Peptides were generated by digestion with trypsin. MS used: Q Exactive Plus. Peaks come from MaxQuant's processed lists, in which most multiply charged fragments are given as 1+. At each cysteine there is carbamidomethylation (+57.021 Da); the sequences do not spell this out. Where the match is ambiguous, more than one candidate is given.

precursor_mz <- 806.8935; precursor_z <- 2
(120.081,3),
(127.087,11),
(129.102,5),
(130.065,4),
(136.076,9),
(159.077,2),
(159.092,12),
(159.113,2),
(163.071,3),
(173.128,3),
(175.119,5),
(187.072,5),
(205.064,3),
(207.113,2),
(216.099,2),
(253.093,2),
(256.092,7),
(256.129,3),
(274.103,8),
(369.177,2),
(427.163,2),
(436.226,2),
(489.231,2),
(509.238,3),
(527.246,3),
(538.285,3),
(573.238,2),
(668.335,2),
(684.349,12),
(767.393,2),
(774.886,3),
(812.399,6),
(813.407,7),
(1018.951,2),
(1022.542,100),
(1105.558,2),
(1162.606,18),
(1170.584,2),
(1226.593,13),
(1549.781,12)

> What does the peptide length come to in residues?
Number of residues: 14.

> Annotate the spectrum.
{"y1": 175.119, "y3": 436.226, "y5": 684.349, "y6": 812.399, "y8": 1022.542, "y10": 1226.593, "b2": 187.072, "b3": 274.103, "y10-CH4SO": 1162.606, "b3-H2O": 256.092, "b4-H2O": 369.177, "b6-CH4SO": 527.246, "b6-H2O": 573.238, "a2": 159.077, "int. GM(ox)": 205.064, "int. TN": 216.099, "F immonium": 120.081}

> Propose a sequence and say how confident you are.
{"GESLGM(ox)PLQFTNFR": 0.99}

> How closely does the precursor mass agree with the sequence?
Theoretical m/z = 806.8930, thus error = +0.6 ppm.